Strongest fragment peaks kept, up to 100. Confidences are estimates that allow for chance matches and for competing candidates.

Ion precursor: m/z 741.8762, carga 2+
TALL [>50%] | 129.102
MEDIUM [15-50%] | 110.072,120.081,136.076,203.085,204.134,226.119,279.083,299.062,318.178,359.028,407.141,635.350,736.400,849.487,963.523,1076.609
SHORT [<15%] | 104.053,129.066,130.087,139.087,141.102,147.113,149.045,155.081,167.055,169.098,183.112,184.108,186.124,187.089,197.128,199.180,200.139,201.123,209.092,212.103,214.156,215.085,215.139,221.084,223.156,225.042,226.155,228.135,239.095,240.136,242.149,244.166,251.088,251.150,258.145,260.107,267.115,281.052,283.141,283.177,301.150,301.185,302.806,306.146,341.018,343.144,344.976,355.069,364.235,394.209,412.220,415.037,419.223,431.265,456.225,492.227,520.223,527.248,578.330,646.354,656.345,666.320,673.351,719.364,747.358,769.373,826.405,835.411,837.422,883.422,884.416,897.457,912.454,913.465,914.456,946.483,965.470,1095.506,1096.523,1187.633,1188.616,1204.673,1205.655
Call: M(ox)MQINLTGFLNGK (prob. 60%); alternatively MM(ox)QINLTGFLNGK (prob. 35%)
The doubt is over which residue is modified.
From protein: Serine/arginine repetitive matrix protein 1 (Srrm1, Q52KI8) | Residues: 84-96 | Taxon: Mus musculus | Neutral mass: 1481.738 Da
Annotation for the first candidate:
y1 147.113
y2 204.134
y3 318.178
y4 431.265
y5 578.330
y6 635.350
y7 736.400
y8 849.487
y9 963.523
y10 1076.609
y11 1204.673
b2 279.083
b3 407.141
b4 520.223
b6 747.358
y1-H2O 129.102
y1-NH3 130.087
y2-H2O 186.124
y3-NH3 301.150
y7-NH3 719.364
y11-NH3 1187.633
b2-CH4SO 215.085
b3-CH4SO 343.144
b4-CH4SO 456.225
a2 251.088
int(TGF) 306.146
M immonium 104.053
F immonium 120.081

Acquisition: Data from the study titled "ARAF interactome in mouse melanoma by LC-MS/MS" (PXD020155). The sample was sourced from Mus musculus. The sample: strain: NRAS-mutated mouse melanoma cells; material: cultured melanoma cells; medium: HAM F-12 with 10% fetal bovine serum; extract: anti-ARAF immunoprecipitation, on-bead tryptic digest. The peptides result from digestion with trypsin. Mass spectrometer: Q Exactive HF-X. Fragmentation method: HCD.